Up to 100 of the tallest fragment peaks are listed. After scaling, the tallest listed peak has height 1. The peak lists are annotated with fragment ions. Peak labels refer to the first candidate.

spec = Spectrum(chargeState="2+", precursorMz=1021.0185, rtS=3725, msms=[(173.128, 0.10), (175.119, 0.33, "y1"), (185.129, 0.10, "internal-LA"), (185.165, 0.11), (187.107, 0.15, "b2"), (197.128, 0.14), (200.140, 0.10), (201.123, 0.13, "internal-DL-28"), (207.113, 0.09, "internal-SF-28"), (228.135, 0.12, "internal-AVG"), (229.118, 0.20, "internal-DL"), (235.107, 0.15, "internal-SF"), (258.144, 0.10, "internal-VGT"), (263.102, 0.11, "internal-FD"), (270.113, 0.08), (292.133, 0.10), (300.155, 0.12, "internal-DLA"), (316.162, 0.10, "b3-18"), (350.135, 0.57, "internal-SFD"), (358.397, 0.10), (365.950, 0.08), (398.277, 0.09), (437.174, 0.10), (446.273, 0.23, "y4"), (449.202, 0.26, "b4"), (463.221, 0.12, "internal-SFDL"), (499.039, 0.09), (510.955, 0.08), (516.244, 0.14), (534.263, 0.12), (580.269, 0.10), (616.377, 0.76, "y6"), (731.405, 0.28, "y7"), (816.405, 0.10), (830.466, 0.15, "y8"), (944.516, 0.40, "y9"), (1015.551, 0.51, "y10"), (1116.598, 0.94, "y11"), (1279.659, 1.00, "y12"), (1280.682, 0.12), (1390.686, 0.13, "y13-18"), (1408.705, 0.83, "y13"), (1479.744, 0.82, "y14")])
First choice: VSFDLAEYTANVDAVGTLR - confident, 99%
Chemical formula: C90H141N23O31
Theoretical neutral mass: 2040.0164 Da
Measured neutral mass: 2040.022 Da
Order not shown by the fragments: V1-S2, F3-D4, A14-V15, G16-L18

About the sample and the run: Conditions of this sample: organism: Dichocoenia stokesii; material: coral nubbin (tissue with skeleton). The digest was prepared with trypsin. Source instrument: Orbitrap Fusion Lumos.